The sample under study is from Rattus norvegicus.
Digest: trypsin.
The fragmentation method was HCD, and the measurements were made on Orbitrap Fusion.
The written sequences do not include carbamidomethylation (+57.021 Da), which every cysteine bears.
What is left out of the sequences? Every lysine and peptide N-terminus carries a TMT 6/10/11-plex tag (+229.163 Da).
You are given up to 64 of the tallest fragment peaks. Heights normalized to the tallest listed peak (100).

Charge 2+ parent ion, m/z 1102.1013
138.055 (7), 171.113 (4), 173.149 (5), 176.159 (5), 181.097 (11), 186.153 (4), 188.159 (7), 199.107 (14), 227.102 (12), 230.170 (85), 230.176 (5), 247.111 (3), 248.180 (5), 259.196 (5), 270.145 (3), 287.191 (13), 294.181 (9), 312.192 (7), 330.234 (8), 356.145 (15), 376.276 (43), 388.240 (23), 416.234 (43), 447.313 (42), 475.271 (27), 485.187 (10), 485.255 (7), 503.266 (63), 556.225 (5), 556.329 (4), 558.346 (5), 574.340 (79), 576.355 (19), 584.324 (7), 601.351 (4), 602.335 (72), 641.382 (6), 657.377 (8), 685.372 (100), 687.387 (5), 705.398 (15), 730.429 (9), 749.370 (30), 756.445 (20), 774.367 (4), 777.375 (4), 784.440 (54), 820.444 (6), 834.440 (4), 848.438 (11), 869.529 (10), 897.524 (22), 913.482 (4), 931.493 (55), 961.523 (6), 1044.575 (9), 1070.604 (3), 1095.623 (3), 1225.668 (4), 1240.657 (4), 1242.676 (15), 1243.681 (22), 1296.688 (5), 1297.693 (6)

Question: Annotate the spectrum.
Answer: 376.28 = y1 | 447.31 = y2 | 576.36 = y3 | 705.40 = y4 | 834.44 = y5 | 931.49 = y6 | 1044.58 = y7 | 1242.68 = y9 | 287.19 = b1 | 416.23 = b2 | 503.27 = b3 | 602.34 = b4 | 749.37 = b5 | 848.44 = b6 | 961.52 = b7 | 558.35 = y3-H2O | 687.39 = y4-H2O | 913.48 = y6-H2O | 485.26 = b3-H2O | 584.32 = b4-H2O | 685.37 = b5-CH4SO | 784.44 = b6-CH4SO | 897.52 = b7-CH4SO | 1095.62 = b9-CH4SO | 259.20 = a1 | 388.24 = a2 | 475.27 = a3 | 574.34 = a4 | 820.44 = a6 | 171.11 = PT-CO internal | 181.10 = PT-H2O internal | 199.11 = PT internal | 227.10 = PE internal | 247.11 = VM[+15.9949] internal | 294.18 = LPT-H2O internal | 312.19 = LPT internal | 356.15 = PEE internal | 485.19 = PEEE internal | 556.23 = PEEEA internal | 230.17 = intact tag | 1243.68 = y9 isotope

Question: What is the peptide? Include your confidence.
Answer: GESVM[+15.9949]VLPTLPEEEAK
P(correct): 0.99
Close rivals: nothing close

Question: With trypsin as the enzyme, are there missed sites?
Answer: There are none.

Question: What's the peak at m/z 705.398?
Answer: Ion y4 is the peak at m/z 705.398: the last 4 residues (EEAK), charge 1+.

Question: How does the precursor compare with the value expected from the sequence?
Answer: Computed m/z 1102.1002, giving +1.0 ppm error.